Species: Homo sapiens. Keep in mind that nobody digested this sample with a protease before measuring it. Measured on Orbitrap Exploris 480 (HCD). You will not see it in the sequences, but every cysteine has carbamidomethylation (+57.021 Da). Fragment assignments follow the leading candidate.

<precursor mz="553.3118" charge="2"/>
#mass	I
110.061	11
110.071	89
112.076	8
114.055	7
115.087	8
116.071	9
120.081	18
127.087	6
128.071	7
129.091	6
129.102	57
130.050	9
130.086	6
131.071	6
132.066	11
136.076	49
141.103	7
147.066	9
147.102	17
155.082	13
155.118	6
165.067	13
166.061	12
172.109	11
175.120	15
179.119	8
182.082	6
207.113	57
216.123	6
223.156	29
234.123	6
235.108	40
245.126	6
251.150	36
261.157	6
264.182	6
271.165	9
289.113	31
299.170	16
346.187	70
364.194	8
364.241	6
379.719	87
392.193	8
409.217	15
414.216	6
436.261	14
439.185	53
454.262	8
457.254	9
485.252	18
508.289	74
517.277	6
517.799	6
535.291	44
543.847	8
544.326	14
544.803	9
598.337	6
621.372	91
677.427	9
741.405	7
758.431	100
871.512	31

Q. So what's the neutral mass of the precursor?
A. Using (m/z − 1.00728) × 2, the mass is 1104.609 Da.

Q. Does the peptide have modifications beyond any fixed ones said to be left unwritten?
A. No.

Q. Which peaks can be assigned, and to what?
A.
175.120	y1 +R
409.217	y3 +FS
508.289	y4 +V
621.372	y5 +I
758.431	y6 +H
379.719	y6++
871.512	y7 +I
436.261	y7++
235.108	b2 +AY
485.252	b4 +IH
598.337	b5 +I
245.126	y2-NH3
392.193	y3-NH3
741.405	y6-NH3
234.123	b4-H2O++
457.254	b8-H2O++
207.113	a2
544.803	precursor-NH3++
223.156	int. IH-CO
251.150	int. IH
414.216	int. YIH
110.071	immonium H
120.081	immonium F
136.076	immonium Y

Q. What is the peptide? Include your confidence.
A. AYIHIVFSR
Probability correct: 0.99
Could also be: none close

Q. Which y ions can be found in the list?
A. y1, y3, y4, y5, y6 and y7.

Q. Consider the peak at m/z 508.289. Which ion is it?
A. That's y4 at m/z 508.289, in other words the last 4 residues (VFSR), charge 1+.